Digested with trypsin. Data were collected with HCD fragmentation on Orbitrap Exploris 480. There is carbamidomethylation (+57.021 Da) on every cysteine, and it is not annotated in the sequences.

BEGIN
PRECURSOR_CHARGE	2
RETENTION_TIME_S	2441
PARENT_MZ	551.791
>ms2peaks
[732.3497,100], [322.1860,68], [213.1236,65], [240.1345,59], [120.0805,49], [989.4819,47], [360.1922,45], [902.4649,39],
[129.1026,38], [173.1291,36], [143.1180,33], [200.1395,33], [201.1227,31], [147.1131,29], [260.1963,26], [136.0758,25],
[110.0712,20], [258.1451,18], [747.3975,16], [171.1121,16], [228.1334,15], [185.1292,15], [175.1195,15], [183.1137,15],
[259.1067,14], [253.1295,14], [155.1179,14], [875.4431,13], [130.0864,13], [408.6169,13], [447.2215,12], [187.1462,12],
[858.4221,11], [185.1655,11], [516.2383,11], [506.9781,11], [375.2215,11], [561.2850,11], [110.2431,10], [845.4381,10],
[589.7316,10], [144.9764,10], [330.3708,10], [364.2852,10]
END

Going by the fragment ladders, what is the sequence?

The precursor m/z of 551.791 at charge 2+ translates to a neutral mass of 1101.567 Da.

y ladder from the C-terminus, baseline water + proton = 19.018:
y1 147.1131: +128.0953 = K
y2 260.1963: +113.0832 = L/I
y3 375.2215: +115.0252 = D
y? 561.2850: +186.0635 = possibly W, or A + D, or E + G
y? 732.3497: +171.0647 = possibly G + N
y? 845.4381: +113.0884 = L/I
y? 902.4649: +57.0268 = G
y? 989.4819: +87.0170 = S
From the last y ion to the whole peptide (MH+): 113.09 = L/I

b series | from N-terminus | start H+ (1.007):
b2 201.1227: +200.1154 = possibly L/I + S, or T + V
b3 258.1451: +57.0224 = G

Putting the steps together: LSGL<171.0647><186.0635>DLK. This is not a full sequence. Mass does not tell L from I, so L stands for either.

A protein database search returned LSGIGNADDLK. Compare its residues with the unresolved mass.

GN accounts for the 171.0647 gap (calc. 171.064).
AD accounts for the 186.0635 gap (calc. 186.064).
Total: 1101.567 Da calculated, 1101.567 Da from the precursor.

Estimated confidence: high, 99%
What each peak is: y1-H2O 129.1026; y1-NH3 130.0864; internal-GI-CO 143.1180; y1 147.1131; internal-GI 171.1121; a2 173.1291; b2-H2O 183.1137; b2 201.1227; internal-GIG 228.1334; b3-H2O 240.1345; b3 258.1451; y2 260.1963; y3 375.2215; y5 561.2850; y7 732.3497; y8 845.4381; y9 902.4649; y10 989.4819